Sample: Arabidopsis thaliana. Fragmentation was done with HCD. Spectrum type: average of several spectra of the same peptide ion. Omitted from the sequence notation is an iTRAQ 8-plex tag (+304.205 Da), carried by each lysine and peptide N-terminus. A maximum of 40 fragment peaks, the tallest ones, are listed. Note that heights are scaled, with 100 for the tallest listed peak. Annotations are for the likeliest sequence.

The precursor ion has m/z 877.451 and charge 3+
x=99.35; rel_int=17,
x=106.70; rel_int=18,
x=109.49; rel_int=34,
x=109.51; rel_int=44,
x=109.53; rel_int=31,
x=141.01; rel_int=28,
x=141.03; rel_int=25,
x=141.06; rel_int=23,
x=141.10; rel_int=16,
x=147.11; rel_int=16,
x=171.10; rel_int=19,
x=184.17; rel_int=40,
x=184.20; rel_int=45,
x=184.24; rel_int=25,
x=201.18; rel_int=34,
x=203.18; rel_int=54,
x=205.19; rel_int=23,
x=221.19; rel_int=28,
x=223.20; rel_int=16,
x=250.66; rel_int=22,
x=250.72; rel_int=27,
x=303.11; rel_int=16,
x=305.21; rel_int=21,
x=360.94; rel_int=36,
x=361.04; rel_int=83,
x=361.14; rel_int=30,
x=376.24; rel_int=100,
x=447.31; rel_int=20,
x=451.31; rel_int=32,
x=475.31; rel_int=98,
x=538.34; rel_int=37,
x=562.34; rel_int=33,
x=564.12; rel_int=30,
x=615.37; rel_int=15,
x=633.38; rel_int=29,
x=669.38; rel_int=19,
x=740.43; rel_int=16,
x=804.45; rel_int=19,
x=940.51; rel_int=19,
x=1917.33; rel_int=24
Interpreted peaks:
| m/z | ion |
|---|---|
| 303.11 | int GNM |
| 305.21 | whole tag |
| 376.24 | b1 |
| 447.31 | a2 |
| 451.31 | y1 |
| 475.31 | b2 |
| 538.34 | y2 |
| 562.34 | b3 |
| 615.37 | b4-H2O |
| 633.38 | b4 |
| 669.38 | y3 |
| 740.43 | y4 |
| 804.45 | b6 |
| 940.51 | y6 |
What it could be:
#1 AVSAGNNDEIGNMIAEAMSK, 99%
Modified residues: only the fixed ones
Molecular formula: C95[13C]14H184N30[15N]2O38S2
Calculated monoisotopic mass: 2629.3301 Da
Protein match: Chaperonin 60 subunit beta 1, chloroplastic (CPN60B1, P21240)
Residues: 203-222
Species: Arabidopsis thaliana